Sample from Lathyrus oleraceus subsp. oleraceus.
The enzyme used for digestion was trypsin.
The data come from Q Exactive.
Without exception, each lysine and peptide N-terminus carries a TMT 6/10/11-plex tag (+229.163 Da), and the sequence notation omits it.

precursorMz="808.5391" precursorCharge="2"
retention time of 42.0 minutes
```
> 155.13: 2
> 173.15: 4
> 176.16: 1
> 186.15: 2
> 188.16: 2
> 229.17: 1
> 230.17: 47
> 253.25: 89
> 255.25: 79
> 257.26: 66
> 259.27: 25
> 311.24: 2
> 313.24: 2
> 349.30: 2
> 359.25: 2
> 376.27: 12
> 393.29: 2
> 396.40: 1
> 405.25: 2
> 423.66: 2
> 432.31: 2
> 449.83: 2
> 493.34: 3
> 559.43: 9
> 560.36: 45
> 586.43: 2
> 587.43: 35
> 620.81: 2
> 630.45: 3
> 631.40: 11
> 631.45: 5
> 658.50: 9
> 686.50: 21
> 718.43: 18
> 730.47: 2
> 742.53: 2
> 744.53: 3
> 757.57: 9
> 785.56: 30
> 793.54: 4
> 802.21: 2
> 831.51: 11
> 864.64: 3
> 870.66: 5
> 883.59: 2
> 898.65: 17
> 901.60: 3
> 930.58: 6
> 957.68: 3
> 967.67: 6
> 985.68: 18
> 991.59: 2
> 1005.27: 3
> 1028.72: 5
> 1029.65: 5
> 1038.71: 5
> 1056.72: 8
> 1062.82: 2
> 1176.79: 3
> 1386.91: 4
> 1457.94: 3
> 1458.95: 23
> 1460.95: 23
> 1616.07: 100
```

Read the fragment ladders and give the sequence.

The precursor ion at m/z 808.5391 carries charge 2+, so its neutral mass is 1615.064 Da.

y fragments, read from the C-terminus, starting with one water and one proton (19.018):
y1 376.27: +357.25 = K(+229.16)
y3 560.36: +184.09 = a gap, perhaps P + S
y4 631.40: +71.04 = A
y5 718.43: +87.03 = S
y6 831.51: +113.08 = L/I
y7 930.58: +99.07 = V
y8 1029.65: +99.07 = V
Remainder from the last y ion to MH+: 586.42 = K(+229.16) with the terminal +229.16

Here is the b series, read from the N-terminus and starting from a proton (1.007):
b1 587.43: +586.42 = K(+229.16) with the terminal +229.16
b2 686.50: +99.07 = V
b3 785.56: +99.06 = V
b4 898.65: +113.09 = L/I
b5 985.68: +87.03 = S
b6 1056.72: +71.04 = A
From the end of the b ladder to the whole peptide (MH+, less water): 541.34 = an unassigned stretch

From these steps alone: KVVLSA[184.09]K. I and L are not distinguished.

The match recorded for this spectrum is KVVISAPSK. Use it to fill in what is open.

184.09: PS, 184.085 by calculation
Peptide mass: 1615.064 Da (calculated).

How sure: confident
Ions assigned: 230.17 is intact tag | 359.25 is y1-NH3 | 376.27 is y1 | 449.83 is b4 2+ | 493.34 is b5 2+ | 559.43 is a1 | 560.36 is y3 | 587.43 is b1 | 631.40 is y4 | 658.50 is a2 | 686.50 is b2 | 718.43 is y5 | 757.57 is a3 | 785.56 is b3 | 831.51 is y6 | 870.66 is a4 | 898.65 is b4 | 930.58 is y7 | 957.68 is a5 | 967.67 is b5-H2O | 985.68 is b5 | 1028.72 is a6 | 1029.65 is y8 | 1038.71 is b6-H2O | 1056.72 is b6 | 1616.07 is precursor